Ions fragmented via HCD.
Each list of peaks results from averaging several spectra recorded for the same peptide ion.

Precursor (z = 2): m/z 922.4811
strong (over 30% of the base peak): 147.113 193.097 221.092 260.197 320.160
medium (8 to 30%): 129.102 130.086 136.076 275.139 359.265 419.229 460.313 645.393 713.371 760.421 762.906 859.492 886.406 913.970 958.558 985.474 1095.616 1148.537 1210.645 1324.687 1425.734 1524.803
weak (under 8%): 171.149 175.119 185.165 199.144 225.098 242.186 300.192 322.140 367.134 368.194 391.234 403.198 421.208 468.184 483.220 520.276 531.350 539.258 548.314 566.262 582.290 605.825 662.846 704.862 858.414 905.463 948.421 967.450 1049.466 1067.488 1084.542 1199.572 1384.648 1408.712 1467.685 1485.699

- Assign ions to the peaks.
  {"147.113": "y1", "260.197": "y2", "359.265": "y3", "460.313": "y4", "531.350": "y5", "645.393": "y6", "760.421": "y7", "859.492": "y8", "958.558": "y9", "1095.616": "y10", "548.314": "y10 2+", "1210.645": "y11", "605.825": "y11 2+", "1324.687": "y12", "662.846": "y12 2+", "1425.734": "y13", "713.371": "y13 2+", "1524.803": "y14", "762.906": "y14 2+", "221.092": "b2", "320.160": "b3", "419.229": "b4", "520.276": "b5", "886.406": "b8", "985.474": "b9", "1084.542": "b10", "1199.572": "b11", "1384.648": "b13", "1485.699": "b14", "129.102": "y1-H2O", "130.086": "y1-NH3", "242.186": "y2-H2O", "1408.712": "y13-NH3", "704.862": "y13-NH3 2+", "1467.685": "b14-H2O", "193.097": "a2", "391.234": "a4", "858.414": "a8", "913.970": "p-NH3 2+", "171.149": "int(VV-CO)", "199.144": "int(VV)", "300.192": "int(VVT)", "367.134": "int(NN[Deamidated]H)", "468.184": "int(TNN[Deamidated]H)", "136.076": "immonium Y"}

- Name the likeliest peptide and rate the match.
  GYVVTNN[Deamidated]HVVDNATVIK (98%)